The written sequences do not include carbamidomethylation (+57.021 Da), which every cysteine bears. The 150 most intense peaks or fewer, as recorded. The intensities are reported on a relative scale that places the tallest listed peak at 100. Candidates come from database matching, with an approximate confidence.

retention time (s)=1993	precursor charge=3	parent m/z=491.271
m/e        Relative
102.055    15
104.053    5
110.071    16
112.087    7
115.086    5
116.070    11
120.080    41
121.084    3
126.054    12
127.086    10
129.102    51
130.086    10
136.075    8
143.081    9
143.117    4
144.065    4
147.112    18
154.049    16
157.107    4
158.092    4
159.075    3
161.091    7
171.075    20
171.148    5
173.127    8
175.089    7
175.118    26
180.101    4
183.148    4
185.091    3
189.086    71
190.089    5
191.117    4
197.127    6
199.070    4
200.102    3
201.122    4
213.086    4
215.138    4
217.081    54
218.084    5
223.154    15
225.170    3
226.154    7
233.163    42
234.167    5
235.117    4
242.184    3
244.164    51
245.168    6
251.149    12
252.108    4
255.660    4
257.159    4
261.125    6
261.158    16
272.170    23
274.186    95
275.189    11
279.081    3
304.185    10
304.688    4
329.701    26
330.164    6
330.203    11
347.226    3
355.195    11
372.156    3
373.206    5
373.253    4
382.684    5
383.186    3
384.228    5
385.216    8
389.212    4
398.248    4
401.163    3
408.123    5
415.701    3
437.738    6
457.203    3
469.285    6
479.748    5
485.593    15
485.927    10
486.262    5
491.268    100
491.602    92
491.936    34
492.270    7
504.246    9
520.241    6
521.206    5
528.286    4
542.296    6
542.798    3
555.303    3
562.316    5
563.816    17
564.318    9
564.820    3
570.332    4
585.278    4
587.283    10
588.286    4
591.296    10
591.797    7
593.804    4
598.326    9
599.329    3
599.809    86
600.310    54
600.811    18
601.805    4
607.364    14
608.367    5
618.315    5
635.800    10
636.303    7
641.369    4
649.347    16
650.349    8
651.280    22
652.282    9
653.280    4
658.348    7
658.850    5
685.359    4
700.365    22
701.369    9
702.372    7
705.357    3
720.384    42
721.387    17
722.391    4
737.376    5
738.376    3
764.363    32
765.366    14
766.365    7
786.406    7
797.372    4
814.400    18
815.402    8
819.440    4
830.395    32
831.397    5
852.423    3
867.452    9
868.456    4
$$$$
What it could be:
#1 RIQAESELRDVR, near certain, 99%
Elemental formula: C60H106N22O21
Calculated monoisotopic mass: 1470.7903 Da
Intensity explained: 42%
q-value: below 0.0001
From protein: Envoplakin a (evpla, A0A671YGU6)
Position in protein: 1405-1416
Protein's organism: Sparus aurata
Identified fragments: 102.055 immonium E, 112.087 immonium R-NH3, 127.086 b2-NH3++, 157.107 y1-H2O+, 158.092 y1-NH3+, 175.118 y1+, 191.117 b3-NH3++, 257.159 y2-NH3+, 274.186 y2+, 275.189 y2+ 13C, 329.701 y5++, 330.164 int. SEL, 330.203 y5++ 13C, 385.216 y6-H2O++, 389.212 y3+, 398.248 b3+, 437.738 y7++, 469.285 b4+, 485.593 prec-NH3+++, 485.927 prec-NH3+++ 13C, 486.262 int. SELR, 491.268 prec+++, 491.602 prec+++ 13C, 491.936 prec+++ 13C2, 492.270 prec+++ 13C3, 528.286 y4-NH3+, 542.296 b9++, 542.798 b9++ 13C, 570.332 a5+, 591.296 b10-NH3++, 591.797 b10-NH3++ 13C, 598.326 b5+, 599.329 b5+ 13C, 599.809 b10++, 600.310 b10++ 13C, 600.811 b10++ 13C2, 601.805 y10++, 641.369 y5-NH3+, 649.347 b11++, 658.348 y11++, 658.850 y11++ 13C, 685.359 b6+, 786.406 a7+, 797.372 b7-NH3+, 814.400 b7+, 815.402 b7+ 13C

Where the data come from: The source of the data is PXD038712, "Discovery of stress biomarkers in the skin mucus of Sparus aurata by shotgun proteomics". Source species: Sparus aurata. Proteolytic enzyme: trypsin. Source instrument: Q Exactive.